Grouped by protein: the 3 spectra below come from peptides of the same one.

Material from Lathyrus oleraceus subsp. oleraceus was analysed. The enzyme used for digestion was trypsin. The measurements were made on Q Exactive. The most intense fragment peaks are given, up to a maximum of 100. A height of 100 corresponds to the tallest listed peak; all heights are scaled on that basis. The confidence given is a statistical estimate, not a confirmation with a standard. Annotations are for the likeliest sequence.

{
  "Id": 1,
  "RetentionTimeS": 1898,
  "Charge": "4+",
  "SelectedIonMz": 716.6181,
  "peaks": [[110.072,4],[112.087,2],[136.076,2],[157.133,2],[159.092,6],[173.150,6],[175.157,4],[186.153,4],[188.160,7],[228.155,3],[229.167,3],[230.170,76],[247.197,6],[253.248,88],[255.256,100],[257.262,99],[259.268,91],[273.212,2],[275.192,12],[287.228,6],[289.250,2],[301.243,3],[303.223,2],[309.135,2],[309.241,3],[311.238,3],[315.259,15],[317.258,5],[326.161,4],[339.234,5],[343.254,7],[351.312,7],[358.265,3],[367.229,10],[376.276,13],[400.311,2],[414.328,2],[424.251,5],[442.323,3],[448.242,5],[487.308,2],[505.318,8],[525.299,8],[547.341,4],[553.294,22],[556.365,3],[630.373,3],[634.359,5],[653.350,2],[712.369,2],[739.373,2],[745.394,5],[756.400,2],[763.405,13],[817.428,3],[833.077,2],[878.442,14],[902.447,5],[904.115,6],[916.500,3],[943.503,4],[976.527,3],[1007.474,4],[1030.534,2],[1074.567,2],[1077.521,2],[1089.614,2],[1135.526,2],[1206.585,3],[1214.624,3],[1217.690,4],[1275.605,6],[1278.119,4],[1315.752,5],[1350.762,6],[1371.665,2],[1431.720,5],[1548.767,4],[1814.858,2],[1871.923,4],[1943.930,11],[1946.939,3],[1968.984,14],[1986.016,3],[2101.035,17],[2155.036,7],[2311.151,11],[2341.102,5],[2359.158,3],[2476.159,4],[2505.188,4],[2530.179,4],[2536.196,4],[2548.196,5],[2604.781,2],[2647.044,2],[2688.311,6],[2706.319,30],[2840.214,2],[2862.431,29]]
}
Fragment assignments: y1 at 376.276, y2 at 505.318, y3 at 634.359, y4 at 763.405, y5 at 878.442, y6 at 1007.474, y7 at 1135.526, y11 at 1871.923, y12 at 1968.984, y14 at 2311.151, y16+++ at 833.077, b1 at 367.229, b2 at 424.251, b3 at 553.294, b4 at 739.373, b5++ at 448.242, b9 at 1371.665, b12 at 1986.016, b13 at 2101.035, b15 at 2359.158, y1-H2O at 358.265, y2-H2O at 487.308, y4-H2O at 745.394, b15-H2O at 2341.102, a1 at 339.234, a3 at 525.299, precursor-NH3++++ at 712.369, H immonium at 110.072, R-NH3 immonium at 112.087, Y immonium at 136.076, W immonium at 159.092, intact tag at 230.170
ID: (tmt)-HGEWRPSYEK(tmt)QEDEEEK(tmt) (confidence 0.99)

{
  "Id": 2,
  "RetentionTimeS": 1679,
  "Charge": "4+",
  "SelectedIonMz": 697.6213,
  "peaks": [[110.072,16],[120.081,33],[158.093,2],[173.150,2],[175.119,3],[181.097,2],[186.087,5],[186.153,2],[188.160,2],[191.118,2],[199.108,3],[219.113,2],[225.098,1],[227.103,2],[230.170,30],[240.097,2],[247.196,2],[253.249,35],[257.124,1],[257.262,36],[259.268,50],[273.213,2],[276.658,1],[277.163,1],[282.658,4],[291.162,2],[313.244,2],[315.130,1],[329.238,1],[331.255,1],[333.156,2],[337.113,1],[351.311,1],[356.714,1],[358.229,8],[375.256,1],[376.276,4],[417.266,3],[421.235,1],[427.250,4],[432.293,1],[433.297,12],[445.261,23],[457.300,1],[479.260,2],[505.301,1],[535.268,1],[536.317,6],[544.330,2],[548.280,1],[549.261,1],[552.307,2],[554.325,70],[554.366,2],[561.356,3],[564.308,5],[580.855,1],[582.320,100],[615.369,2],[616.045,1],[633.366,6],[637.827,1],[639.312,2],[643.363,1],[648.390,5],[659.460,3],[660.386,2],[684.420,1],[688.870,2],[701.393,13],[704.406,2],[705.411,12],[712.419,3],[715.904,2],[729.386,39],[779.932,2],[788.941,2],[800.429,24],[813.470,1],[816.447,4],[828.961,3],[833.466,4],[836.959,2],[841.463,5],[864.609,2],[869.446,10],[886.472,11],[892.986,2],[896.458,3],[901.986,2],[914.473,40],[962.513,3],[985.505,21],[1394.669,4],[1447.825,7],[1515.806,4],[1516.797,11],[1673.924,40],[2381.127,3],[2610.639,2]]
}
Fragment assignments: y1 at 376.276, y2 at 433.297, y3 at 561.356, y4 at 648.390, y5 at 705.411, y6 at 833.466, y7 at 962.513, y8++ at 660.386, y9 at 1447.825, y10++ at 788.941, y11 at 1673.924, y12++ at 901.986, b1 at 358.229, b2 at 445.261, b3 at 582.320, b4 at 729.386, b5 at 800.429, b6 at 914.473, b7 at 985.505, y3-NH3 at 544.330, y6-NH3 at 816.447, y9-NH3++ at 715.904, y10-H2O++ at 779.932, y12-H2O++ at 892.986, b2-H2O at 427.250, b3-H2O at 564.308, b3-H2O++ at 282.658, b6-H2O at 896.458, b8-NH3++ at 549.261, a2 at 417.266, a3 at 554.325, a4 at 701.393, a6 at 886.472, int AN-CO at 158.093, int AN at 186.087, int FA-CO at 191.118, int EP-CO at 199.108, int FA at 219.113, int SH at 225.098, int EP at 227.103, int ANA at 257.124, int NAE at 315.130, int FAN at 333.156, int EQK(tmt) at 615.369, int PEQK(tmt) at 712.419, int PEQK(tmt)E at 841.463, H immonium at 110.072, F immonium at 120.081, intact tag at 230.170
ID: (tmt)-QSHFANAEPEQK(tmt)EQGSQGK(tmt) (confidence 0.99)

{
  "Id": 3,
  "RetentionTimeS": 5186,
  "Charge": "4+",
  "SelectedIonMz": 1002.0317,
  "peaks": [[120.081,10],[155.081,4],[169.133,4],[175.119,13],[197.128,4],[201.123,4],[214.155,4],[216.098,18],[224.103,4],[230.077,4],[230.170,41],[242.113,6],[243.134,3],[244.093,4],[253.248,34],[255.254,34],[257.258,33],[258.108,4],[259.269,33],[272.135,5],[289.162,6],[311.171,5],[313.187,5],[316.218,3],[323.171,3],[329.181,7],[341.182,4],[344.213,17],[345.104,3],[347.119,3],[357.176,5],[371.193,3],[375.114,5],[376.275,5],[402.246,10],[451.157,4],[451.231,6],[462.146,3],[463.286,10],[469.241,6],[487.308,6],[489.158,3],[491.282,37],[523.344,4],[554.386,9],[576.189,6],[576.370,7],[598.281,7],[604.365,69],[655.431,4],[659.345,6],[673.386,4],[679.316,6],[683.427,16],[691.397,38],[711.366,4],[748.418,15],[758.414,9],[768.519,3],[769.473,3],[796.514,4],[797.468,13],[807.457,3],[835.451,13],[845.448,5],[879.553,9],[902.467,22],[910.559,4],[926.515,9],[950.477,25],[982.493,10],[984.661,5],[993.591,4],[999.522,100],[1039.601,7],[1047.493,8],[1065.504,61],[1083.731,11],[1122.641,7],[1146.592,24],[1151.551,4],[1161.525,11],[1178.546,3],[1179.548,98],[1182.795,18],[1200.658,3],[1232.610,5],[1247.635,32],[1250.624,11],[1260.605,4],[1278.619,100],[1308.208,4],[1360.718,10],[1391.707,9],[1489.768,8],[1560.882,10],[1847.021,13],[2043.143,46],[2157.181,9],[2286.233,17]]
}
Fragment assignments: y1 at 175.119, y2 at 289.162, y3 at 402.246, y5 at 659.345, y6 at 758.414, y7 at 845.448, y8 at 902.467, y9 at 999.522, y10 at 1146.592, y11 at 1247.635, y12 at 1360.718, y13 at 1489.768, y14 at 1847.021, y16 at 2043.143, y17 at 2157.181, y18 at 2286.233, b1 at 344.213, b2 at 491.282, b3 at 604.365, b4 at 691.397, b5 at 748.418, b6 at 835.451, b7 at 950.477, b8 at 1065.504, b9 at 1179.548, b10 at 1278.619, b11 at 1391.707, y2-NH3 at 272.135, y9-NH3 at 982.493, b4-H2O at 673.386, b8-H2O at 1047.493, b10-H2O at 1260.605, a1 at 316.218, a2 at 463.286, a3 at 576.370, a6 at 807.457, a9 at 1151.551, a10 at 1250.624, int PG at 155.081, int PV-CO at 169.133, int PV at 197.128, int LS at 201.123, int SQ at 216.098, int PGS-H2O at 224.103, int DN at 230.077, int PGS at 242.113, int IE at 243.134, int EN at 244.093, int QE at 258.108, int NPV at 311.171, int ISQ at 329.181, int PGSV at 341.182, int DDN at 345.104, int SGSD at 347.119, int IEN at 357.176, int QIE at 371.193, int GSDD at 375.114, int PGSVQ at 469.241, int K(tmt)E at 487.308, int PVK(tmt) at 554.386, int PGSVQE at 598.281, int PVK(tmt)E at 683.427, int PVK(tmt)EL at 796.514, F immonium at 120.081, intact tag at 230.170
ID: (tmt)-NFLSGSDDNVISQIENPVK(tmt)ELTFPGSVQEINR (confidence 0.99)

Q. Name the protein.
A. Convicilin (cvc, Q9M3X6, Pisum sativum).

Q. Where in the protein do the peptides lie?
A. HGEWRPSYEKQEDEEEK (89-105), NFLSGSDDNVISQIENPVKELTFPGSVQEINR (545-576), QSHFANAEPEQKEQGSQGK (583-601).

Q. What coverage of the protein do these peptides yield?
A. The peptides cover 68 of the 613 residues, i.e. 11%.